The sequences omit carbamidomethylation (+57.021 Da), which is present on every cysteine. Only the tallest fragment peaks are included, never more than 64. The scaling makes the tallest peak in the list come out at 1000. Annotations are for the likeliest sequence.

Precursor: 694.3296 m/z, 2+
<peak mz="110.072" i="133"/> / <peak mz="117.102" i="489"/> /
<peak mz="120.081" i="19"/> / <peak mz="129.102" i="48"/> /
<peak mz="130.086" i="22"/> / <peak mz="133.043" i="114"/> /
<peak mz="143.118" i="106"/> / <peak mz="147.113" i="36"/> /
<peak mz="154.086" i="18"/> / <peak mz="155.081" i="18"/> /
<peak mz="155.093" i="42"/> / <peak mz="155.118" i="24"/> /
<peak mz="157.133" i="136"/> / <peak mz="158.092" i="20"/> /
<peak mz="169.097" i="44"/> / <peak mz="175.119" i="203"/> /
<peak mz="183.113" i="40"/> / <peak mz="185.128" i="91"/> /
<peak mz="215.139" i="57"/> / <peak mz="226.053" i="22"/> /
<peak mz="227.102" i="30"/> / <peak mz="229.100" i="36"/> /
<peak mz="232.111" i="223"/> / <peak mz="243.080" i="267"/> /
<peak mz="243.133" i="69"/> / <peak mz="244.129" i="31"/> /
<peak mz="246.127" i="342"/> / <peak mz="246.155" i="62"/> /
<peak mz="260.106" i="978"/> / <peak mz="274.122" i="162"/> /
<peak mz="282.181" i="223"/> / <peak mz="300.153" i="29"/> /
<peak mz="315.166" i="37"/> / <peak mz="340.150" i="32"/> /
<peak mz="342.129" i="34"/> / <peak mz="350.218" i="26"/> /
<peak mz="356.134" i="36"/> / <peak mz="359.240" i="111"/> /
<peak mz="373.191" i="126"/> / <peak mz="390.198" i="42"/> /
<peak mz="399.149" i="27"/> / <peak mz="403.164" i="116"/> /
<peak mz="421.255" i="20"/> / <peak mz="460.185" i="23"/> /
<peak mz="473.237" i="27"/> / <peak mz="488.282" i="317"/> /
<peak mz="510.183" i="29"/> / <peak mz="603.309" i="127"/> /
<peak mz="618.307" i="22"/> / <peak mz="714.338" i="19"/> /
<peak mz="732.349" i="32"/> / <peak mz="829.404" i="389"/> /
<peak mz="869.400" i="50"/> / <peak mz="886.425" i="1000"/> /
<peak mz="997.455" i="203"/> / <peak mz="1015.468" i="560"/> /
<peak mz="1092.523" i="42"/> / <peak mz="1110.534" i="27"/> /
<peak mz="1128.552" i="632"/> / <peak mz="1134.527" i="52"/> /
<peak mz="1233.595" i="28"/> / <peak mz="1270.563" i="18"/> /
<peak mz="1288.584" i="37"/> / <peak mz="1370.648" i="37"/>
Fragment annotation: 175.119 -> y1 | 246.155 -> y2 | 359.240 -> y3 | 488.282 -> y4 | 603.309 -> y5 | 732.349 -> y6 | 829.404 -> y7 | 886.425 -> y8 | 1015.468 -> y9 | 1128.552 -> y10 | 1288.584 -> y11 | 260.106 -> b2 | 373.191 -> b3 | 158.092 -> y1-NH3 | 714.338 -> y6-H2O | 869.400 -> y8-NH3 | 997.455 -> y9-H2O | 1110.534 -> y10-H2O | 1270.563 -> y11-H2O | 232.111 -> a2 | 155.081 -> int(GP) | 157.133 -> int(LA-CO) | 185.128 -> int(LA) | 215.139 -> int(LE-CO) | 227.102 -> int(PE) | 243.133 -> int(LE) | 246.127 -> int(CL-CO) | 274.122 -> int(CL) | 300.153 -> int(LEG) | 342.129 -> int(PED) | 399.149 -> int(GPED) | 403.164 -> int(CLE) | 460.185 -> int(CLEG) | 133.043 -> imm(C(cam))
Ranking:
* VCLEGPEDELAR | very strong
PTMs: only the fixed ones | Monoisotopic mass: 1386.6449 Da | Precursor error: -0.2 ppm | Bond coverage: 11 of 11 | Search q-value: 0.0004

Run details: Species listed for the study: Spodoptera frugiperda and Trichoplusia ni. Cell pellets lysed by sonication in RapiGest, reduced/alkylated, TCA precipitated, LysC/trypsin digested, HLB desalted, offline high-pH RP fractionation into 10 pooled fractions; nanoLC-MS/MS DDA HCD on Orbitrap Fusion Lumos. Conditions of this sample: strain: Sf21; material: cells; extract: tryptic peptides, high pH reversed-phase prefractionated; method: MaxQuant Andromeda peak list, HCD FTMS. The proteins underwent trypsin digestion. Charge deconvolution was applied to those fragments whose charge was readable.